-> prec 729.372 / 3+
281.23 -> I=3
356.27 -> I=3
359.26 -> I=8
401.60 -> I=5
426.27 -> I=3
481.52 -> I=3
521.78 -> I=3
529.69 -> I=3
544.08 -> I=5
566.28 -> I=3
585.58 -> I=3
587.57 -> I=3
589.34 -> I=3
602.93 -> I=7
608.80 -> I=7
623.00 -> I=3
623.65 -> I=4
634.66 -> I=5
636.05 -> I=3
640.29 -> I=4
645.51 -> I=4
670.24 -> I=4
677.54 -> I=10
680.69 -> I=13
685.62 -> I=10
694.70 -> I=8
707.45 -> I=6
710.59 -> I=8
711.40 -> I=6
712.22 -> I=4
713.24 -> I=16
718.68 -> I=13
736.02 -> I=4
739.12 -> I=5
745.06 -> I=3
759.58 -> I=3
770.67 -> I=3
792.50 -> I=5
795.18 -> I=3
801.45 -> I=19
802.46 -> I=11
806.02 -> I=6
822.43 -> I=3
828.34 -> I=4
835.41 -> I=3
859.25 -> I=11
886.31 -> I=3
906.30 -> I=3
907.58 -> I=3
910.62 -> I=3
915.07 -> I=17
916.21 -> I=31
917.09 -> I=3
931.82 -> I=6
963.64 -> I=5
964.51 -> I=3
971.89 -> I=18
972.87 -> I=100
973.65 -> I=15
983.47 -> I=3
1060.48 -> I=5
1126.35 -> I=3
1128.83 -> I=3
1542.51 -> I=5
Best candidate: NKLNDLEDALQ(+0.98)Q(+0.98)AKEDLAR (confident)
Molecular formula: C91H152N26O36
Share of listed intensity explained: 45%
Protein match: Keratin, type II cytoskeletal 1 (KRT1, P04264)
Identified fragments:
356.27  b3+
359.26  y3+
587.57  y10++
623.00  y11++
680.69  y12++
685.62  y18-H2O+++
713.24  y6-H2O+
745.06  y13++
801.45  y14++
859.25  y15++
916.21  y16++
972.87  y17++
1060.48  y9+

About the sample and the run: Source species: Serendipita vermifera MAFF 305830. Peptides were generated by digestion with trypsin. Fragment masses are of low resolution, good to about 0.5 m/z.